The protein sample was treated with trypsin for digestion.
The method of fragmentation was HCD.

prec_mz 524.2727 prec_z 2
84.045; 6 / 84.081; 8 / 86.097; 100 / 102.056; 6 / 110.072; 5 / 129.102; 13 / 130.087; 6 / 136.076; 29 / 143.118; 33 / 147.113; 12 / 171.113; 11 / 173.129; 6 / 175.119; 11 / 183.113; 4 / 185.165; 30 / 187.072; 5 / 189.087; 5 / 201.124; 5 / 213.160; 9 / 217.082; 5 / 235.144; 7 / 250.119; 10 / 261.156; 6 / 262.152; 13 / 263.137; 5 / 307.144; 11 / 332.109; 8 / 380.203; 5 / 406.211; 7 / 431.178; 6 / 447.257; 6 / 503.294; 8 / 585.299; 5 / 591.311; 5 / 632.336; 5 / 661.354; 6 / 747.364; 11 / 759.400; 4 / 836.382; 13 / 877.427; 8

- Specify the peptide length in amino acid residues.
  10 amino acid residues.

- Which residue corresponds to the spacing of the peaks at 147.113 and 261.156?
  The gap is 114.043, which matches asparagine (N), residue mass 114.043.

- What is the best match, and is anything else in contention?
  GLSEDVSVNK (almost certain)

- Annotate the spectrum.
  imm. L/I	86.097
a2	143.118
y1-H2O	129.102
y1	147.113
b2	171.113
imm. K-NH3	84.081
y8	877.427
SED internal	332.109
y1-NH3	130.087
LS-CO internal	173.129
y6	661.354
SEDV internal	431.178
imm. E	102.056
imm. E-H2O	84.045
y2	261.156
y4	447.257
LS internal	201.124
SE internal	217.082
SE-CO internal	189.087
LS-H2O internal	183.113